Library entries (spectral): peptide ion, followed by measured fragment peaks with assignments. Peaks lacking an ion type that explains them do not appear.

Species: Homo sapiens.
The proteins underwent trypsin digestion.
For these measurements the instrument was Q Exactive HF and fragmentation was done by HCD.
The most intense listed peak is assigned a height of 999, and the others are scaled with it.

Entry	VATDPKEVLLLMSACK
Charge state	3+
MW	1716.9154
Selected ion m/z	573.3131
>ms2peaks
mz:104.054 i:171 annotation:M immonium
mz:129.103 i:999 annotation:y1-H2O+
mz:130.087 i:197 annotation:y1-NH3+
mz:143.118 i:541 annotation:a2+
mz:147.113 i:351 annotation:y1+
mz:171.113 i:479 annotation:b2+
mz:250.123 i:155 annotation:y2+
mz:321.160 i:170 annotation:y3+
mz:539.231 i:511 annotation:y5+
mz:652.316 i:449 annotation:y6+
mz:741.376 i:170 annotation:b7+
mz:765.405 i:445 annotation:y7+
mz:840.448 i:248 annotation:b8+
mz:878.487 i:171 annotation:y8+
mz:953.534 i:282 annotation:b9+
mz:1106.597 i:188 annotation:y10+
Estimated probability: 0.99

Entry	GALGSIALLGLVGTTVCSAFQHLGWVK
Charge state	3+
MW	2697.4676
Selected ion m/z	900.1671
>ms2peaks
mz:147.113 i:212 annotation:y1+
mz:171.113 i:226 annotation:LG internal
mz:242.150 i:339 annotation:b3+
mz:246.182 i:217 annotation:y2+
mz:284.197 i:361 annotation:LLG internal
mz:299.172 i:211 annotation:b4+
mz:329.182 i:219 annotation:ALGS internal
mz:355.232 i:299 annotation:ALLG internal
mz:368.193 i:434 annotation:b5-H2O+
mz:386.203 i:280 annotation:b5+
mz:481.277 i:392 annotation:b6-H2O+
mz:489.283 i:439 annotation:y4+
mz:552.315 i:415 annotation:b7-H2O+
mz:570.326 i:276 annotation:b7+
mz:602.368 i:229 annotation:y5+
mz:665.400 i:399 annotation:b8-H2O+
mz:683.414 i:225 annotation:b8+
mz:739.428 i:371 annotation:y6+
mz:817.412 i:462 annotation:y15++
mz:866.948 i:370 annotation:y16++
mz:952.002 i:571 annotation:y18++
mz:1008.543 i:367 annotation:y19++
mz:1014.547 i:466 annotation:y8+
mz:1085.593 i:214 annotation:y9+
mz:1100.606 i:240 annotation:y21++
mz:1172.623 i:359 annotation:y10+
mz:1275.634 i:946 annotation:y11+
mz:1374.701 i:458 annotation:y12+
mz:1475.748 i:447 annotation:y13+
mz:1576.800 i:262 annotation:y14+
mz:1633.818 i:999 annotation:y15+
mz:1732.888 i:296 annotation:y16+
Estimated probability: 0.99